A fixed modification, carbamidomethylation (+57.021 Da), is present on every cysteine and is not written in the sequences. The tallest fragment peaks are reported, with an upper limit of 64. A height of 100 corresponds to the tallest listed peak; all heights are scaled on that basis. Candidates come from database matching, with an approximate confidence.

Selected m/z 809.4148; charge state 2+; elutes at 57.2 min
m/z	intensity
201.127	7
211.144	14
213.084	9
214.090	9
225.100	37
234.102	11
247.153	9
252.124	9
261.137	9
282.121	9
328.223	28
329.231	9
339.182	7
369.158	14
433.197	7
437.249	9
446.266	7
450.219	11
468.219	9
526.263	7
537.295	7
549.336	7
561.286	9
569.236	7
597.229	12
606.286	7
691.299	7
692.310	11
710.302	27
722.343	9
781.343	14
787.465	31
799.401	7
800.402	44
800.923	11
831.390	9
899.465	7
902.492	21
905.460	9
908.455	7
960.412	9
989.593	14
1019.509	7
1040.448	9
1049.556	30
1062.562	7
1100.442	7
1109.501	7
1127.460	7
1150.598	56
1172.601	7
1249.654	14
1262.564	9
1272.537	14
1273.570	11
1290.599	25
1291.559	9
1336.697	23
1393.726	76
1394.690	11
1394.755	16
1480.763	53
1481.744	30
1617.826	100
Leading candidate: HSGSVTFDEIVTVAR
Estimated probability: 99%
Modified residues: none
Elemental formula: C70H112N20O24
Calculated monoisotopic mass: 1616.8158 Da
Precursor error: -0.5 ppm
Observed mass: 1616.815 Da
What each peak is:
446.266,y4+
787.465,y7+ +EIV
902.492,y8+ +D
1049.556,y9+ +F
1150.598,y10+ +T
1249.654,y11+ +V
1336.697,y12+ +S
1393.726,y13+ +G
1480.763,y14+ +S
225.100,b2+ +HS
282.121,b3+ +G
369.158,b4+ +S
468.219,b5+ +V
960.412,b9+
800.402,precursor-H2O++
1617.826,precursor+

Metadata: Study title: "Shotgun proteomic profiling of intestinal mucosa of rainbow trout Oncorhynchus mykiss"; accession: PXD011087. Sample origin: Oncorhynchus mykiss. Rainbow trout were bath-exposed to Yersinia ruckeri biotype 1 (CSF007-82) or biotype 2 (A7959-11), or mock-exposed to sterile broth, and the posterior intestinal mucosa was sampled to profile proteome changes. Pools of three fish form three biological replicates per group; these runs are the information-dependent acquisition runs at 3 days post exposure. Digestion: trypsin. Data were collected on TripleTOF 5600.